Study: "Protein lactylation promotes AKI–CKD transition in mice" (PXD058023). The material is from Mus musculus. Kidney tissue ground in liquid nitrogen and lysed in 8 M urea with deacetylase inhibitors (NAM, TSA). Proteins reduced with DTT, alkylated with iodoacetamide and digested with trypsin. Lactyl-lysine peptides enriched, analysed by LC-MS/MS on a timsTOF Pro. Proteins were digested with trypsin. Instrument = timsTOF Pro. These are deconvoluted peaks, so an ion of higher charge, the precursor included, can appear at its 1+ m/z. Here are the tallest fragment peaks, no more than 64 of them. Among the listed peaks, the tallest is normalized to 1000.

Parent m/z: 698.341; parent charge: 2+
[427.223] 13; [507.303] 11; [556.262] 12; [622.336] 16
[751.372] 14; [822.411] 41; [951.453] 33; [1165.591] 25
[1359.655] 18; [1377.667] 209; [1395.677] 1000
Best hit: ETK[+86.0368]EAEDGFRK, probability 0.40
Observed mass: 1394.667 Da
Marked peaks: 507.303 -> y4, 622.336 -> y5, 751.372 -> y6, 822.411 -> y7, 951.453 -> y8, 1165.591 -> y9, 427.223 -> b3-H2O, 556.262 -> b4-H2O, 1395.677 -> p